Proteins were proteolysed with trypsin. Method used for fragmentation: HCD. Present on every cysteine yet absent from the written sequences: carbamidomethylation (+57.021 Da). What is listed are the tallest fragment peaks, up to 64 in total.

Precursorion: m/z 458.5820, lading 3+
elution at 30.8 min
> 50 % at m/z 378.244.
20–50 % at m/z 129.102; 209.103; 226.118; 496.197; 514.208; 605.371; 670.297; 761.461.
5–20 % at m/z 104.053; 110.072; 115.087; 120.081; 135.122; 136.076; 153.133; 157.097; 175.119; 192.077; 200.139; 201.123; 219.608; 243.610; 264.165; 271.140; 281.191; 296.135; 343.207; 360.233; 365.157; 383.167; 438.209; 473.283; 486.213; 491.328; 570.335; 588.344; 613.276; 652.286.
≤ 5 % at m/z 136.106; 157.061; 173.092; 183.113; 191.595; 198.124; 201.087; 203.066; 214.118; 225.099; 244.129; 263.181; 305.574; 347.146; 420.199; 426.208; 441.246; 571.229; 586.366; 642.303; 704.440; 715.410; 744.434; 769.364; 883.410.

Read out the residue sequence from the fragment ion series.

Precursor m/z 458.5820, charge 3+, neutral mass 1372.724 Da.

y series (read from the C-terminus; start 19.018, water plus a proton):
y1 153.133: +134.115 = K(+6.02)
y2 281.191: +128.058 = Q
y3 378.244: +97.053 = P
y4 491.328: +113.084 = L/I
y5 605.371: +114.043 = N
y6 704.440: +99.069 = V
y7 761.461: +57.021 = G
Last y -> MH+ (whole peptide): 612.27 = a gap that this step does not resolve

b series, read from the N-terminus, starting from a proton (1.007):
b2 209.103: +208.096 = maybe A + H; order not shown
b3 296.135: +87.032 = S
b4 383.167: +87.032 = S
b5 514.208: +131.041 = M
b6 613.276: +99.068 = V
b7 670.297: +57.021 = G
b8 769.364: +99.067 = V
b9 883.410: +114.046 = N

Putting the steps together: (208.096 Da)SSMVGVNLPQK[Label:13C(6)]. This is not a full sequence. Leu and Ile weigh the same, so both are written L.

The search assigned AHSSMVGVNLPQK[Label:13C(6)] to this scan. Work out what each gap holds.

208.096 = AH (calculated 208.096)
Its calculated mass is 1372.723 Da, and the precursor gives 1372.724.

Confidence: confident
What each peak is:
378.244	y3
226.118	internal PQ
209.103	b2
605.371	y5
761.461	y7
129.102	internal VG-CO
514.208	b5
670.297	b7
496.197	b5-H2O
110.072	immonium H
365.157	b4-H2O
383.167	b4
491.328	y4
271.140	internal GVN
296.135	b3
153.133	y1
264.165	y2-NH3
652.286	b7-H2O
157.097	internal VG
135.122	y1-H2O
486.213	a5
588.344	y5-NH3
104.053	immonium M
613.276	b6
281.191	y2
360.233	y3-H2O
136.106	y1-NH3
642.303	a7
198.124	internal PQ-CO
263.181	y2-H2O
744.434	y7-NH3
704.440	y6
214.118	internal VN
225.099	internal HS
883.410	b9
769.364	b8